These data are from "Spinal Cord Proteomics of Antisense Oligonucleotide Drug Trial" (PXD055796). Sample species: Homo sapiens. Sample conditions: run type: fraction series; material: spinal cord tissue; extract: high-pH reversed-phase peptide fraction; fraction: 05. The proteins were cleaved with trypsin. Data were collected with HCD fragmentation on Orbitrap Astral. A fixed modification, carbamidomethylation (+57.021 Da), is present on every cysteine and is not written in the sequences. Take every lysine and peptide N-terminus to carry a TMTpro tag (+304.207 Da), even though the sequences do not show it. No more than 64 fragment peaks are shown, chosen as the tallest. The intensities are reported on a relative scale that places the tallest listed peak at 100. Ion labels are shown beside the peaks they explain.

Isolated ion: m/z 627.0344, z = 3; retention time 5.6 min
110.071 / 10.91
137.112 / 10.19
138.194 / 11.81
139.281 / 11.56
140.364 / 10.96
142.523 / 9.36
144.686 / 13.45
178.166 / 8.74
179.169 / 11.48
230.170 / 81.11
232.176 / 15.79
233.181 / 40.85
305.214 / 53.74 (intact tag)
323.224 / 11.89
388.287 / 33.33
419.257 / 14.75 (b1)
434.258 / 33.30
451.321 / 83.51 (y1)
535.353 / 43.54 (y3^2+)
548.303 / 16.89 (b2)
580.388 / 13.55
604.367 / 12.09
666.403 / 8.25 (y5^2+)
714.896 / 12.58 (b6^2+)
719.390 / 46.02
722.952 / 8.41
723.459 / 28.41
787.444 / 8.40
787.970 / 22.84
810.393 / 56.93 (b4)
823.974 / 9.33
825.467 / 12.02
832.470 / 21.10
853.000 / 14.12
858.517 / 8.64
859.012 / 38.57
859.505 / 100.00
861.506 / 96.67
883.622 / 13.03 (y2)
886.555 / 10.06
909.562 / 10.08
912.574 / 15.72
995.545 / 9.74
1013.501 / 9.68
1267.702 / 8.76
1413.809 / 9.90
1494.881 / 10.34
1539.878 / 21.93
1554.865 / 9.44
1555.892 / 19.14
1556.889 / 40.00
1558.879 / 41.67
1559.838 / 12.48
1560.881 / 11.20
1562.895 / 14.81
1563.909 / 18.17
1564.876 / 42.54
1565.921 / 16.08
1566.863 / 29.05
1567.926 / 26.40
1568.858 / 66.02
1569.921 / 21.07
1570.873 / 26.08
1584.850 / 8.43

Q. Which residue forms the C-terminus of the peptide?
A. It is lysine (K).

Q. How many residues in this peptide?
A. 7 residues.

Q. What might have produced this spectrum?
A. NEFDWKK, 99%

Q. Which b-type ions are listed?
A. b1, b2, b4 and b6.

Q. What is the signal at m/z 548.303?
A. Peak m/z 548.303 -> b2: the first 2 residues (NE), charge 1+.

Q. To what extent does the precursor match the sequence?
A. We calculate m/z 627.0346, so the error is -0.4 ppm.

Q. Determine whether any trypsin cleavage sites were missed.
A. The enzyme failed to cut after K6, giving a count of 1.